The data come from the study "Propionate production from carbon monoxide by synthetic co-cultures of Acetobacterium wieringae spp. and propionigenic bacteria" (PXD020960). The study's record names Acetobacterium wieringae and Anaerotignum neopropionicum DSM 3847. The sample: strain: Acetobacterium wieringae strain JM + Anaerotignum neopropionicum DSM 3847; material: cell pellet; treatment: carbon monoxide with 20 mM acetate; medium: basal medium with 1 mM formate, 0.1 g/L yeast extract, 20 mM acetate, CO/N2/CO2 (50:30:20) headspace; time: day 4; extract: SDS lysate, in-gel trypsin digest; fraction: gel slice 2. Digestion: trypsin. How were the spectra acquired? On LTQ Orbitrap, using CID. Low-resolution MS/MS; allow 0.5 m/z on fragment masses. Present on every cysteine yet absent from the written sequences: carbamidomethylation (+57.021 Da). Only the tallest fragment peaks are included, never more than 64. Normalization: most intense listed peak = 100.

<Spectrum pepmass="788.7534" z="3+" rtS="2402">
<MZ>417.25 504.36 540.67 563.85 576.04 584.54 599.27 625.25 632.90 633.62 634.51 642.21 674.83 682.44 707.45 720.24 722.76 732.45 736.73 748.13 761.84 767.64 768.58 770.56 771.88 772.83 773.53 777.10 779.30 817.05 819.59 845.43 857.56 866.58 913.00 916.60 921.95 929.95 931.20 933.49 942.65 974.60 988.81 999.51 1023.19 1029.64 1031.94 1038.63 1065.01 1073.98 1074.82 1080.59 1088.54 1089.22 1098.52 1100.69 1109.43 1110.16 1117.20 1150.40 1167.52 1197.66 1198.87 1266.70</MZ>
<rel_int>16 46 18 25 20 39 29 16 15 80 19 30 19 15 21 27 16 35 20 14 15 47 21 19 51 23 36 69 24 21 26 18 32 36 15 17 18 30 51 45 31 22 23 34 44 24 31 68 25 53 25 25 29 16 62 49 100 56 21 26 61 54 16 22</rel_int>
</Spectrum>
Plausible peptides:
1. KIESILDSIVVSM(ox)NSVESQAAK (confidence 99%)
Modified residues: oxidation on M13
Elemental formula: C100H174N26O37S
Monoisotopic mass: 2363.2254 Da
Error: +5.5 ppm
Cleavages seen: 13 of 21
Residues the ladder does not order: K1-I9
Interpreted peaks: 417.25: y4, 504.36: y5, 584.54: y11^2, 599.27: b11^2, 633.62: y12^2 or y6, 707.45: b13-H2O^2, 732.45: y7, 773.53: b14^2, 817.05: b15^2, 819.59: y8, 866.58: b16^2, 921.95: b17-H2O^2, 931.20: b17^2, 933.49: y9, 974.60: b18^2, 999.51: b9, 1029.64: b19-H2O^2, 1038.63: b19^2, 1065.01: b20-H2O^2, 1073.98: b20^2, 1080.59: y10, 1098.52: b10, 1109.43: b21^2, 1167.52: y11, 1197.66: b11, 1266.70: y12